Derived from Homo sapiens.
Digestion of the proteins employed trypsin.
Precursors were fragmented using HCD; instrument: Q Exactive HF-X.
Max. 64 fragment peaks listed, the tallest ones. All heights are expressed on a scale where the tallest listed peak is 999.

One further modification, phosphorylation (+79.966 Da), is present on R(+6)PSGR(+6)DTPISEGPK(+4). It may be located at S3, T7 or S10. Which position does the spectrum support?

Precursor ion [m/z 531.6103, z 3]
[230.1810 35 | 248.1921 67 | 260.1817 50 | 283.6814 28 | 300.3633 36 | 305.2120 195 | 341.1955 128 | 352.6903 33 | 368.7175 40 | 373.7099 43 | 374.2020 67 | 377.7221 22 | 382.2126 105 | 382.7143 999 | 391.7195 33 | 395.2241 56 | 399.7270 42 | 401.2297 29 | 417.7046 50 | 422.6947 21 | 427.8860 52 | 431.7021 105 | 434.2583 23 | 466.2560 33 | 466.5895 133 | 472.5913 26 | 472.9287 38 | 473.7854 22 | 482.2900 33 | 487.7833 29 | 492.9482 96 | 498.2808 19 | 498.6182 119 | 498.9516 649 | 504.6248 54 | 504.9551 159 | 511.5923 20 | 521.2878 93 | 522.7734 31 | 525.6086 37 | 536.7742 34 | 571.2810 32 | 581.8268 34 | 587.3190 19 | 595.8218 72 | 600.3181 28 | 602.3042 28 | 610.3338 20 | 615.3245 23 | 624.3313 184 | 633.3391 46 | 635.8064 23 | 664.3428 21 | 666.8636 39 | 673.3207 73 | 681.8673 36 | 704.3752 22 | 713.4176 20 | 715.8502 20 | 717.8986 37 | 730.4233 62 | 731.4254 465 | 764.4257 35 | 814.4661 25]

Assigned site T7: R(+6)PSGR(+6)DT(ph)PISEGPK(+4). Compatible with b7²⁺ at 431.7021, y5 at 521.2878 and y7 at 731.4254: T7. Not compatible: S10. The site that agrees with b5²⁺ at 283.6814 and b6²⁺ at 341.1955 is T7 and not S3.

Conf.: 0.98
Peak annotations: y2 at 248.19 | y3 at 305.21 | y4 at 434.26 | y5 at 521.29 | y7 at 731.43 | y13²⁺ at 715.85 | b2 at 260.18 | b5²⁺ at 283.68 | b6²⁺ at 341.20 | b7²⁺ at 431.70 | b9²⁺ at 536.77 | b12²⁺ at 673.32 | y2-H2O at 230.18 | y7-H2O at 713.42 | y8-H3PO4 at 814.47 | y13-H3PO4²⁺ at 666.86 | b7-H3PO4 at 764.43 | b7-H3PO4²⁺ at 382.71 | b7-H2O²⁺ at 422.69 | b9-H3PO4²⁺ at 487.78 | b10-H2O²⁺ at 571.28 | b11-H3PO4²⁺ at 595.82 | b11-H2O²⁺ at 635.81 | b12-H3PO4²⁺ at 624.33 | precursor-H3PO4³⁺ at 498.95 | precursor-H2O³⁺ at 525.61